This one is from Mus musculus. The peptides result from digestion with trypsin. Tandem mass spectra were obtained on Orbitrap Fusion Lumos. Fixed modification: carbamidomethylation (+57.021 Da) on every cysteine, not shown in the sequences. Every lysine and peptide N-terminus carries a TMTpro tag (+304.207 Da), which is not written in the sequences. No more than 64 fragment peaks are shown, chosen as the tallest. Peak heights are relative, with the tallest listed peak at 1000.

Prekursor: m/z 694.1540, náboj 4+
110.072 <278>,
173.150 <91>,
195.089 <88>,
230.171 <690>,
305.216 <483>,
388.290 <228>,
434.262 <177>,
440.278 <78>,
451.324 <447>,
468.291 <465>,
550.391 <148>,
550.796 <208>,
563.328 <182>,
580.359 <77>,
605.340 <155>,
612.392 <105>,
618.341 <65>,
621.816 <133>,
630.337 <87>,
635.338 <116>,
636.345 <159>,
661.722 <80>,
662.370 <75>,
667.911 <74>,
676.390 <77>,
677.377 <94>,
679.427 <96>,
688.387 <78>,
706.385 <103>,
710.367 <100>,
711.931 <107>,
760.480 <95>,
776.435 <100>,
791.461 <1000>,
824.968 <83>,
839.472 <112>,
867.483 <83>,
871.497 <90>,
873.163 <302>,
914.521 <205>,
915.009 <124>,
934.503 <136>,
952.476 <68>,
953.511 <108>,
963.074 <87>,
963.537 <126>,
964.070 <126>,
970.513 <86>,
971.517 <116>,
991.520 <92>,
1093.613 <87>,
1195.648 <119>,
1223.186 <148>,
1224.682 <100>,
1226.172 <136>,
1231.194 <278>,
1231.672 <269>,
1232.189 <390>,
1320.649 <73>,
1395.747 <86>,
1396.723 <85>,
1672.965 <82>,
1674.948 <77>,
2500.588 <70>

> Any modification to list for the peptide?
No, none to report.

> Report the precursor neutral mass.
That works out to 2772.587 Da: (m/z − 1.00728) × 4.

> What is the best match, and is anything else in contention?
{"ESGDKPEAQKPNEK": "confident, 99%"}

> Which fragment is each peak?
| m/z | ion |
|---|---|
| 791.461 | y4 |
| 305.216 | intact tag |
| 451.324 | y1 |
| 563.328 | b5^2 |
| 434.262 | b1 |
| 711.931 | y7^2 |
| 612.392 | y5^2 |
| 677.377 | y3-17 |
| 824.968 | y9^2 |
| 661.722 | b10^3 |
| 580.359 | y2 |
| 676.390 | y3-18 |
| 667.911 | y6-17^2 |